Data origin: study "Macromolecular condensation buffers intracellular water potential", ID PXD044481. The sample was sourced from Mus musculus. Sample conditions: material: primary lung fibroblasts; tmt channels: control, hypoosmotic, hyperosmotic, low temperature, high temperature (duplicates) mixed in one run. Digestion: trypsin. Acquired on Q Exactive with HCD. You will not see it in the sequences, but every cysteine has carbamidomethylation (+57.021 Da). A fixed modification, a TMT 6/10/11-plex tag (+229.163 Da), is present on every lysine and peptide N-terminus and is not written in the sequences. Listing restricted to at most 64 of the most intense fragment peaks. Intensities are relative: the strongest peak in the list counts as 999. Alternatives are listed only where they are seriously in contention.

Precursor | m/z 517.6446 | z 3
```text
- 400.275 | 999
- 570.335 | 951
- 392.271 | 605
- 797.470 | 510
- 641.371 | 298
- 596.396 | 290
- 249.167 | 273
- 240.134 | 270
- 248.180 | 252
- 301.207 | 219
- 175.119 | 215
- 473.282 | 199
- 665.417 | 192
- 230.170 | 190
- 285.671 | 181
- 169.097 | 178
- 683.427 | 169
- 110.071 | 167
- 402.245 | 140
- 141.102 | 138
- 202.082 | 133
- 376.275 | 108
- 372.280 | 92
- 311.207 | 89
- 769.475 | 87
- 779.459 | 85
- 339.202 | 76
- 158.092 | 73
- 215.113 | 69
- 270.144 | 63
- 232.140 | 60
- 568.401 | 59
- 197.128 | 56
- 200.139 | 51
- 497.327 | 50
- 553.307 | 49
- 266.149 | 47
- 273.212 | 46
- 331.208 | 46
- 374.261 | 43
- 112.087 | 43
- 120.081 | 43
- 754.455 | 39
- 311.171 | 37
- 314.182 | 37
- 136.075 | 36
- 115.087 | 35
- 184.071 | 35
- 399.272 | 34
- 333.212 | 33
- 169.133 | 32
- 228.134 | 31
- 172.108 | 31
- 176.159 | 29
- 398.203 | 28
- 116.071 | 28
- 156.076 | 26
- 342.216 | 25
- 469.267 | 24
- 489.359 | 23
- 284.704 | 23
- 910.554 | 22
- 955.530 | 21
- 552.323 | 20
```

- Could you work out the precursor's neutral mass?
  It comes to 1549.912 Da, via (m/z − 1.00728) × 3.

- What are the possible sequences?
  {"AVPVSNIAPAAVGR": 0.99}

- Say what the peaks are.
  R-NH3 immonium 112.087, int(AP-CO) 141.102, y1-NH3 158.092, int(AP) 169.097, int(VP-CO) 169.133, y1 175.119, int(SN-H2O) 184.071, int(VP) 197.128, int(NI-CO) 200.139, int(SN) 202.082, y2-NH3 215.113, int(NI) 228.134, whole tag 230.170, y2 232.140, int(APA) 240.134, a1 273.212, y6++ 285.671, b1 301.207, int(APAA) 311.171, y3-NH3 314.182, y3 331.208, int(PAAV) 339.202, a2 372.280, int(PVSN) 398.203, b2 400.275, y4 402.245, y10-H2O++ 469.267, y5 473.282, b3 497.327, y6-NH3 553.307, a4 568.401, y6 570.335, b4 596.396, y7 641.371, b5-H2O 665.417, b5 683.427, y8 754.455, a6 769.475, b6-H2O 779.459, b6 797.470, b7 910.554, y10 955.530